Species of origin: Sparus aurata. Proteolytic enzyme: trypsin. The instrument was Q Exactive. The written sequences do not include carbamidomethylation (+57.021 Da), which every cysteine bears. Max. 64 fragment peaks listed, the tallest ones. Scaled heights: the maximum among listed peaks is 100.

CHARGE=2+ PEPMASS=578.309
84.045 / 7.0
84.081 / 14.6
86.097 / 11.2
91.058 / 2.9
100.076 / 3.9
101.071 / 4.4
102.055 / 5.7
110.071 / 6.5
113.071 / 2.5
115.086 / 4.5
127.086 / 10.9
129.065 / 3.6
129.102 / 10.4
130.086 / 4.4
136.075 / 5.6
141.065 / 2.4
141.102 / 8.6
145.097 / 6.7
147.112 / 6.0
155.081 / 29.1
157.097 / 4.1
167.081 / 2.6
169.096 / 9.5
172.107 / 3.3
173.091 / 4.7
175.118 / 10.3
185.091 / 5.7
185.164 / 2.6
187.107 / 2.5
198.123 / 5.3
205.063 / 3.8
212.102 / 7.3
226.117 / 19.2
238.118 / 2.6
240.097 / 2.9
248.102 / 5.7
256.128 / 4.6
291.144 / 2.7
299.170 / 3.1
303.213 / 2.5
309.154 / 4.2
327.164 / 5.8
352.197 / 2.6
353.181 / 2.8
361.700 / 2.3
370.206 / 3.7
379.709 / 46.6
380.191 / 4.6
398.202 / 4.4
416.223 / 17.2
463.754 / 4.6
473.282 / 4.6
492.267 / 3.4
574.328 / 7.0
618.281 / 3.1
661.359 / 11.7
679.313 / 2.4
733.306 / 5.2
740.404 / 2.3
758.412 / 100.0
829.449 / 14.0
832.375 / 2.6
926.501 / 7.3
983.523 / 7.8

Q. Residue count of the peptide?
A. The peptide has 12 residues.

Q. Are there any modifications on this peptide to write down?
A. The answer is no.

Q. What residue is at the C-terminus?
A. R (arginine).

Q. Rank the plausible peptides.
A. ATGPAPSTGQIR [99%]

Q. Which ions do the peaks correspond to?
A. y7 = 758.412; y7 2+ = 379.709; b2-H2O = 155.081; int GPA = 226.117; y8 = 829.449; y6 = 661.359; immonium L/I = 86.097; y1 = 175.118; int PA = 169.096; int PA-CO = 141.102; y10 = 983.523; b3-H2O = 212.102; y9 = 926.501; y5 = 574.328; immonium Q-NH3 = 84.045; a2 = 145.097; b4 = 327.164; int PS = 185.091; b2 = 173.091; y9 2+ = 463.754; y4 = 473.282; int TGP = 256.128; b5-H2O = 380.191; b5 = 398.202; immonium Q = 101.071; b4-H2O = 309.154; int PS-CO = 157.097; a5 = 370.206; y10 2+ = 492.267; a4 = 299.170; int PAPS = 353.181; int TGP-H2O = 238.118; int PS-H2O = 167.081; y7-H2O = 740.404